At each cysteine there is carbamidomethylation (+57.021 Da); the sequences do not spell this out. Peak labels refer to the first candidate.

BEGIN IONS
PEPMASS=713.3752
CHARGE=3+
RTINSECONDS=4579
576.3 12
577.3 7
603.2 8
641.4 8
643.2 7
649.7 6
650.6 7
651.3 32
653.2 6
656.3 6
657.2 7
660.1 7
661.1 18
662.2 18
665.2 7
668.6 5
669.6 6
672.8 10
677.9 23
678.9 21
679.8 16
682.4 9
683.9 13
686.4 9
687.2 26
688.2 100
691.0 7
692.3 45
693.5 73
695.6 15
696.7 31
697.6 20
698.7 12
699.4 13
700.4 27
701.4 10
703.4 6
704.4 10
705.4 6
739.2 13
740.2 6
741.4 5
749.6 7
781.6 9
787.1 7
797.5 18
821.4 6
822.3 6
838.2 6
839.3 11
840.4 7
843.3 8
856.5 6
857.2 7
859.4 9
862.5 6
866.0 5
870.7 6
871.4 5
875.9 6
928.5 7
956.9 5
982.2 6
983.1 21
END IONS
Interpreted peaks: no ion series assigned
Putative peptide: unassigned
Neutral mass: 2137.104 Da

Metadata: Sample details: material: liver. Enzymatic digestion was performed using trypsin. The technique used to fragment the peptides was CID. Fragment tolerance: 0.5 m/z.